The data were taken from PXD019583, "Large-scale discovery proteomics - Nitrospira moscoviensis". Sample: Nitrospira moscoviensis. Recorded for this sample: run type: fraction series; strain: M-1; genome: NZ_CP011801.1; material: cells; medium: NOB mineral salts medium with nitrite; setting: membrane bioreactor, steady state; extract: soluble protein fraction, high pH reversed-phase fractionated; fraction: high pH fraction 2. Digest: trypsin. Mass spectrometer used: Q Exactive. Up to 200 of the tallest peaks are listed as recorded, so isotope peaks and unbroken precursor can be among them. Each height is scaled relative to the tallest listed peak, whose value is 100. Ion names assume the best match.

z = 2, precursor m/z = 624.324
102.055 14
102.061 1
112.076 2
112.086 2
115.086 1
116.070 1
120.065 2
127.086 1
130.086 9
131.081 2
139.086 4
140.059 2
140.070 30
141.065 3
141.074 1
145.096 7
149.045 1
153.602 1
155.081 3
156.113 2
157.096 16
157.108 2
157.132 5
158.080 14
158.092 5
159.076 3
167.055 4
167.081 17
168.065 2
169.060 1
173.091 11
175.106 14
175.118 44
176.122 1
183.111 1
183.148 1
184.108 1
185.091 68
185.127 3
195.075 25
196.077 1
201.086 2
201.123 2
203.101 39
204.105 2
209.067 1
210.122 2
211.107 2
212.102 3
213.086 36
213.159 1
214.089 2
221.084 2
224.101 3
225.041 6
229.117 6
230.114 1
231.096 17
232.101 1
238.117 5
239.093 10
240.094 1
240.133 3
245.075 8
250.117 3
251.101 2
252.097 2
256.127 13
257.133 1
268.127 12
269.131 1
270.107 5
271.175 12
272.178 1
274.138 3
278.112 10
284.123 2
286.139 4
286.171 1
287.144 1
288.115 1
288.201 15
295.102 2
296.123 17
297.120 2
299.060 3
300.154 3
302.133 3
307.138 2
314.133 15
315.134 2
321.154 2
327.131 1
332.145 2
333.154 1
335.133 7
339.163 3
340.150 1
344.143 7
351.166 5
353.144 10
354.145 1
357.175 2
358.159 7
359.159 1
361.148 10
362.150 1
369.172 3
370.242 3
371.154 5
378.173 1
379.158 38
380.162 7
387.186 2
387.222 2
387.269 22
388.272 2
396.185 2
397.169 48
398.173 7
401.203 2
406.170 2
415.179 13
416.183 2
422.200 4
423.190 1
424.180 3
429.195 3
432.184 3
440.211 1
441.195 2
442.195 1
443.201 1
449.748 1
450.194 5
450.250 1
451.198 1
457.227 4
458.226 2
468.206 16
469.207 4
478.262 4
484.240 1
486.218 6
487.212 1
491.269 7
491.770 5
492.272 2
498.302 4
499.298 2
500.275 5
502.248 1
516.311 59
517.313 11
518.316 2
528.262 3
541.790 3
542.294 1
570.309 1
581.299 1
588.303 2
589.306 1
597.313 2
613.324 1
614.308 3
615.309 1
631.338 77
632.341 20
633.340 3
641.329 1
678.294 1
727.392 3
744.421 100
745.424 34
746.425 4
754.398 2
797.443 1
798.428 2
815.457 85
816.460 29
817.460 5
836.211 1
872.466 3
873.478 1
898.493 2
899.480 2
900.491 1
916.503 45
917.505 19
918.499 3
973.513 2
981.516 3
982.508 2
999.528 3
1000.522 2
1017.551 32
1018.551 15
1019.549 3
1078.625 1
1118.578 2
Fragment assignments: a1 at 102.055, Imm-R-NH3 at 112.086, internal TA-CO at 145.096, internal TA-H2O at 155.081, y1-H2O at 157.108, internal AL-CO at 157.132, y1-NH3 at 158.092, internal TA at 173.091, y1 at 175.118, y1 isotope at 176.122, internal AL at 185.127, internal LD-CO at 201.123, a2 at 203.101, a2 isotope at 204.105, b2-H2O at 213.086, internal VL at 213.159, b2-H2O isotope at 214.089, internal LD at 229.117, b2 at 231.096, b2 isotope at 232.101, internal DE at 245.075, internal TTA-H2O at 256.127, internal TTA-H2O isotope at 257.133, y2-NH3 at 271.175, y2-NH3 isotope at 272.178, internal TTA at 274.138, y2 at 288.201, internal ALD at 300.154, b3-H2O at 314.133, b3-H2O isotope at 315.134, b3 at 332.145, internal LDE-H2O at 340.150, internal DEV at 344.143, internal LDE at 358.159, internal LDE isotope at 359.159, y3-NH3 at 370.242, internal TTAL at 387.222, y3 at 387.269, y3 isotope at 388.272, internal TALD at 401.203, b4-H2O at 415.179, b4-H2O isotope at 416.183, internal ALDE at 429.195, y8-H2O++ at 449.748, internal LDEV at 457.227, internal LDEV isotope at 458.226, b5-H2O at 486.218, y4-H2O at 498.302, y9-H2O++ at 500.275, y4 at 516.311, y4 isotope at 517.313, y4 2nd isotope at 518.316, y5-H2O at 613.324, y5-NH3 at 614.308, y5-NH3 isotope at 615.309, y5 at 631.338, y5 isotope at 632.341, y5 2nd isotope at 633.340, y6-NH3 at 727.392, y6 at 744.421, y6 isotope at 745.424, y6 2nd isotope at 746.425, y7-H2O at 797.443, y7-NH3 at 798.428, y7 at 815.457, y7 isotope at 816.460, y7 2nd isotope at 817.460, y8-H2O at 898.493, y8-NH3 at 899.480, y8-NH3 isotope at 900.491, y8 at 916.503, y8 isotope at 917.505, y9 at 1017.551, y9 isotope at 1018.551, y9 2nd isotope at 1019.549
Matches:
1. ETTTALDEVLR (0.99)
PTMs: none
Chemical formula: C52H90N14O21
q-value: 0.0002
Species: Nitrospira moscoviensis
Residues whose order the peaks leave open: E1-T2